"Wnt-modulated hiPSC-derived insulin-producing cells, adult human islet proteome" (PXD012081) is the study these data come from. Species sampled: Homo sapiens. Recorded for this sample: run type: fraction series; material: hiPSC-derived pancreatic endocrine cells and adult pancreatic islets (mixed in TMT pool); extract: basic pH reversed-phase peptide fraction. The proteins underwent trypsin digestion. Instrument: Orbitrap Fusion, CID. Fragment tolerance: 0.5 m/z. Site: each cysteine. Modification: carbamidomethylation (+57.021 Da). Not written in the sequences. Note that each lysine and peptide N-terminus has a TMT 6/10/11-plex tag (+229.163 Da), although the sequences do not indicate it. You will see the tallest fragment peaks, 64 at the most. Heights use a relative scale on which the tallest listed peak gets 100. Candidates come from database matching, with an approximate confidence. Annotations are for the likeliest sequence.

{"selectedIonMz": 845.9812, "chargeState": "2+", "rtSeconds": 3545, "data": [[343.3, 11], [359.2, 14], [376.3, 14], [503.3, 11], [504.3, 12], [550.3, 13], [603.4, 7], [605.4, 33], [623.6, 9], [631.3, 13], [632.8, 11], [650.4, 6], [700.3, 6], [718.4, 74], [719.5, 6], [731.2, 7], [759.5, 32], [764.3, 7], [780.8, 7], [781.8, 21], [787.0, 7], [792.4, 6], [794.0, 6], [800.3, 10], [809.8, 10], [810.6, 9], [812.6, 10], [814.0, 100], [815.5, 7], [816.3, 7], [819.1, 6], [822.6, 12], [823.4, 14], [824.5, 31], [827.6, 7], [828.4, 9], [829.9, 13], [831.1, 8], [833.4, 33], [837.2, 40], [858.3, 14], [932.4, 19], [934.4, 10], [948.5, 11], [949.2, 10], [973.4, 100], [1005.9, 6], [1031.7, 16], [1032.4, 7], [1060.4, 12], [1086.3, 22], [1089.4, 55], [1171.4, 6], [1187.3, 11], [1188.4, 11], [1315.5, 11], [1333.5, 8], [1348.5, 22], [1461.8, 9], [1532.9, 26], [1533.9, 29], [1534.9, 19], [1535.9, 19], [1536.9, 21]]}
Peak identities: 376.3 y1 +K, 504.3 y2 +Q, 605.4 y3 +T, 718.4 y4 +I, 833.4 y5 +D, 932.4 y6 +V, 1060.4 y7 +Q, 1348.5 y9 +CQ, 343.3 b1 +L, 503.3 b2 +C, 631.3 b3 +Q, 759.5 b4 +Q, 858.3 b5 +V, 973.4 b6 +D, 1086.3 b7 +I, 1187.3 b8 +T, 1315.5 b9 +Q, 359.2 y1-NH3, 700.3 y4-H2O, 815.5 y5-H2O, 816.3 y5-NH3, 1171.4 y8-NH3, 603.4 a3, 731.2 a4, 837.2 prec-H2O(2+), 719.5 y4+i
Assignment: LCQQVDITQK
Reliability: almost certain
Modifications: only the fixed ones | Theoretical neutral mass: 1689.9489 Da | Precursor error: -0.6 ppm | Intensity explained: 48% | Cleavages seen: 9 of 9 | Protein: Mitofusin-1 (MFN1, Q8IWA4) | Residues: 680-689 | Species: Homo sapiens | Neutral mass: 1689.948 Da | Residues whose order the peaks leave open: none